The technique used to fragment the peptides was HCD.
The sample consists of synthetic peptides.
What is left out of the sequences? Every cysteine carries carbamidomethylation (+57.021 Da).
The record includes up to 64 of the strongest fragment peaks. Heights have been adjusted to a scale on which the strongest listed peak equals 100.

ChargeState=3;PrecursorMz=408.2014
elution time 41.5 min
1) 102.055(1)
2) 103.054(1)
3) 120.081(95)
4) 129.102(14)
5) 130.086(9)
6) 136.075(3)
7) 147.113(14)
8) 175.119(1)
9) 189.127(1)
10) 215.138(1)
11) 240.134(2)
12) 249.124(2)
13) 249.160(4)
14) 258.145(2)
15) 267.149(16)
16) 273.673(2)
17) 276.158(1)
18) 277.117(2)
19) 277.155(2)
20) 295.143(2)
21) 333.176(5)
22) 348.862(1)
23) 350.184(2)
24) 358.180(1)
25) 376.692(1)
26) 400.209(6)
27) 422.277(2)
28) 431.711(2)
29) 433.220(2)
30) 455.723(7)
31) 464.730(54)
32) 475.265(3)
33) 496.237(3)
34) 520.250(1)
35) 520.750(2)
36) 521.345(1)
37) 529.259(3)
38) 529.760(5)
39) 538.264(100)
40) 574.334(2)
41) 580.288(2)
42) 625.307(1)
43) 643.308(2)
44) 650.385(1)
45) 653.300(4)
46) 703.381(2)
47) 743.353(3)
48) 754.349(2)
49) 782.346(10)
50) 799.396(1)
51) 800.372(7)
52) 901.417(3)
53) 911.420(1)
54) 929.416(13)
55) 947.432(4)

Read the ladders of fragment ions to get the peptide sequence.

Since the precursor at m/z 408.2014 has charge 3+, its neutral mass is 1221.582 Da.

Take water plus a proton (19.018) as the start and read the y series from the C-terminus:
y1 147.113: +128.095 = K
y2 276.158: +129.045 = E
y3 333.176: +57.018 = G
y4 496.237: +163.061 = Y
y5 643.308: +147.071 = F
From the last y ion to the whole peptide (MH+): 579.28 = an unassigned stretch

b ions: N-terminus first, starting mass one proton (1.007):
b2 295.143: +294.136 = a gap consistent with F + F
b4 580.288: +285.145 = a gap that may be E + R, or V + W (this step gives no order)
b? 947.432: +367.144 = an unassigned stretch
From the last b ion to the whole peptide (MH+ - H2O): 257.15 = a gap that may be E + K, or R + T (this step gives no order)

That gives <294.136><285.145>FYGEK; these steps do not settle the rest.

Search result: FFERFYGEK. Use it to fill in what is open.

FF accounts for the 294.136 gap (calc. 294.137).
ER accounts for the 285.145 gap (calc. 285.144).
Its calculated mass is 1221.582 Da, and the precursor gives 1221.582.

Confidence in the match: 99%
Ions assigned: 147.113: y1 | 276.158: y2 | 333.176: y3 | 496.237: y4 | 643.308: y5 | 400.209: y6++ | 464.730: y7++ | 538.264: y8++ | 295.143: b2 | 580.288: b4 | 947.432: b7 | 129.102: y1-H2O | 130.086: y1-NH3 | 258.145: y2-H2O | 625.307: y5-H2O | 911.420: y7-NH3 | 455.723: y7-H2O++ | 529.259: y8-H2O++ | 267.149: a2 | 249.124: FE-CO internal | 277.117: FE internal | 433.220: FER internal | 102.055: imm E | 120.081: imm F | 136.075: imm Y